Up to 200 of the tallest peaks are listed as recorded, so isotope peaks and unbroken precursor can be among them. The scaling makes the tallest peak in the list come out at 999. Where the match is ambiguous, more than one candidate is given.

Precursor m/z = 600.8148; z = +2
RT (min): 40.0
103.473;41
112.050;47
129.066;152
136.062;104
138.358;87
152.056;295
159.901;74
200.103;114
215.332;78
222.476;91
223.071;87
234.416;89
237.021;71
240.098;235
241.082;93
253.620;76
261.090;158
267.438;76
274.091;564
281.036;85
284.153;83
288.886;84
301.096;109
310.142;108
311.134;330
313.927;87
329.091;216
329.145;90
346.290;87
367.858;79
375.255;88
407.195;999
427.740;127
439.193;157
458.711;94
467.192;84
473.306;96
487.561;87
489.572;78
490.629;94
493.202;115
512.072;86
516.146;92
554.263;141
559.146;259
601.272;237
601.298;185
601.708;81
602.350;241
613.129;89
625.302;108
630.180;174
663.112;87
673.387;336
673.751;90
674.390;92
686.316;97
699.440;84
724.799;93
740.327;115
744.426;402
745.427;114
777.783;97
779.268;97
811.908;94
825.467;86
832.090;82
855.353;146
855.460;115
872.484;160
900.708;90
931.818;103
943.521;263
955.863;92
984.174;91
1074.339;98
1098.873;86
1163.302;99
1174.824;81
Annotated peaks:
mz,ion
744.43,y8
673.39,y7
311.13,b3-H2O
943.52,y10
240.10,b2-H2O
872.48,y9
439.19,b4-H2O
427.74,y9-H2O 2+
855.46,y9-NH3
745.43,y8 isotope
473.31,y5
241.08,b2-NH3
674.39,y7 isotope
329.15,b3
Match: EQAQAAEAALAK 0.90
Molecular formula: C50H85N15O19; Theoretical neutral mass: 1199.6146 Da; Precursor error: +0.4 ppm; Matched intensity: 24%; Cleavages seen: 5 of 11; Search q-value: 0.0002; Observed mass: 1199.615 Da; Order not shown by the fragments: E1-Q2, A6-E7, A8-K12

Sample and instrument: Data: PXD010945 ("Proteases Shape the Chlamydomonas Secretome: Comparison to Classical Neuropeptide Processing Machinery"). Material from Chlamydomonas reinhardtii was analysed. Sample conditions: material: soluble secretome of mating gametes; extract: SDS-PAGE gel slice, tryptic digest. Digestion: trypsin. Spectra were acquired on Orbitrap Fusion.